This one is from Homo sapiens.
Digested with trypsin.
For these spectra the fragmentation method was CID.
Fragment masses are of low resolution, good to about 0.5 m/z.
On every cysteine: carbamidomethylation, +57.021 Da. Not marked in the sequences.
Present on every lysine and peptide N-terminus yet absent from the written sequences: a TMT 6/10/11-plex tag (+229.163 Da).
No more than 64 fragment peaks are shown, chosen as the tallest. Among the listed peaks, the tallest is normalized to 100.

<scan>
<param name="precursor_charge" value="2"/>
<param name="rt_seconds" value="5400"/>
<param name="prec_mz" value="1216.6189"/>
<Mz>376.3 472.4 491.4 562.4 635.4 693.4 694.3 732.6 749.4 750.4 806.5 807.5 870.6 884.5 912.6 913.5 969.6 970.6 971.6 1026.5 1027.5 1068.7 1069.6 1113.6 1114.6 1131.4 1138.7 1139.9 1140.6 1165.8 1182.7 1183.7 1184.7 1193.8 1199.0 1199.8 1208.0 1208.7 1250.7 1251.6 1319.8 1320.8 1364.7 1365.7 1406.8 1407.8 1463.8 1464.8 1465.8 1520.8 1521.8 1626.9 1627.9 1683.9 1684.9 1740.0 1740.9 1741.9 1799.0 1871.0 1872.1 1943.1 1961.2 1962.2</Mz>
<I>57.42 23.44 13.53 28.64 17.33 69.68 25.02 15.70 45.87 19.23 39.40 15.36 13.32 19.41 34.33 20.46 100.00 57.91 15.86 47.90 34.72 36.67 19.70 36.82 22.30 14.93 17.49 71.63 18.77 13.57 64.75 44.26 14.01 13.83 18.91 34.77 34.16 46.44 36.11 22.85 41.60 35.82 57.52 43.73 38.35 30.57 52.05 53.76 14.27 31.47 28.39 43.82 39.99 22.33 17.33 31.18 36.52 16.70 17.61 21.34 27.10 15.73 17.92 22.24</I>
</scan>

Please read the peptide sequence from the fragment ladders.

The neutral mass of the precursor (m/z 1216.6189, 2+) is 2431.223 Da.

y series from the C-terminal end, starting value H2O + H+ (19.018):
y1 376.3: +357.3 = K(+229.16)
y2 491.4: +115.1 = D
y3 562.4: +71.0 = A
y4 693.4: +131.0 = M
y5 806.5: +113.1 = L/I
y6 969.6: +163.1 = Y
y7 1068.7: +99.1 = V
y8 1182.7: +114.0 = N
y9 1319.8: +137.1 = H
y10 1406.8: +87.0 = S
y11 1520.8: +114.0 = N
y12 1683.9: +163.1 = Y
y14 1961.2: +277.3 = a gap (could be N + Y, in either order)
Taking the last y ion from MH+ leaves 471.0 = a gap (could be E + L/I, or N + Q, after taking off the terminal +229.16, in either order)

b ions in order from the N-terminus, measured from a proton (1.007):
b2 472.4: +471.4 = a gap (could be E + L/I, or N + Q, after taking off the terminal +229.16, in either order)
b3 635.4: +163.0 = Y
b4 749.4: +114.0 = N
b5 912.6: +163.2 = Y
b6 1026.5: +113.9 = N
b7 1113.6: +87.1 = S
b8 1250.7: +137.1 = H
b9 1364.7: +114.0 = N
b10 1463.8: +99.1 = V
b11 1626.9: +163.1 = Y
b12 1740.0: +113.1 = L/I
b13 1871.0: +131.0 = M
Step from the final b ion to the whole peptide (MH+ - H2O): 543.2 = a gap (could be K(+229.16) + W, in either order)

Together the steps give [471.4]YNYNSHNVYLMADK, with each open stretch written as its mass. I and L are not distinguished.

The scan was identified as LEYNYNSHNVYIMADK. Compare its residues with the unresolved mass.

Gap 471.4 -> (+229.16)-LE (471.290)
The peptide's calculated mass is 2431.225 Da.

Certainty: very high
Identified fragments:
y1 376.3
b2 472.4
y2 491.4
y3 562.4
b3 635.4
y4 693.4
y4 isotope 694.3
b10^2 or b4-NH3 732.6
b4 749.4
b4 isotope 750.4
y5 806.5
y5 isotope 807.5
b12^2 870.6
a5 884.5
b5 912.6
b5 isotope 913.5
y6 969.6
y6 isotope 970.6
b6 1026.5
b6 isotope 1027.5
y7 1068.7
y7 isotope 1069.6
b7 1113.6
b7 isotope 1114.6
y8-NH3 1165.8
y8 1182.7
y8 isotope 1183.7
prec-H2O^2 1208.0
b8 1250.7
b8 isotope 1251.6
y9 1319.8
y9 isotope 1320.8
b9 1364.7
b9 isotope 1365.7
y10 1406.8
y10 isotope 1407.8
b10 1463.8
b10 isotope 1464.8
y11 1520.8
y11 isotope 1521.8
b11 1626.9
b11 isotope 1627.9
y12 1683.9
y12 isotope 1684.9
b12 1740.0
b12 isotope 1740.9
b13 1871.0
b13 isotope 1872.1
y14 1961.2
y14 isotope 1962.2